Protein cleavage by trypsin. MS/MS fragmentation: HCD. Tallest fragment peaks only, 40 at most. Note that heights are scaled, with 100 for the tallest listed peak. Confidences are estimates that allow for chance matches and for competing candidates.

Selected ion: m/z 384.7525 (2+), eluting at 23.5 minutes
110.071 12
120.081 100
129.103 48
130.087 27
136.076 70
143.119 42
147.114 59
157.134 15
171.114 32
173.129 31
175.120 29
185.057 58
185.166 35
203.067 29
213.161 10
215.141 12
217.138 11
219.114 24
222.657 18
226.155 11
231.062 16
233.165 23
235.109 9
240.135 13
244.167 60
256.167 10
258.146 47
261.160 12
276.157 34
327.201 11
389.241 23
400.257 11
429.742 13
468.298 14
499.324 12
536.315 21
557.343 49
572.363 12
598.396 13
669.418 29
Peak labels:
* 147.11 = y1
* 244.17 = y2
* 400.26 = y4
* 499.32 = y5
* 598.40 = y6
* 171.11 = b2
* 129.10 = y1-H2O
* 130.09 = y1-NH3
* 226.16 = y2-H2O
* 143.12 = a2
* 256.17 = internal VVG
What it could be: {"VAVVGVPK": "99%"}
Precursor error: -0.1 ppm
Cleavages seen: 5 of 7
Neutral mass: 767.490 Da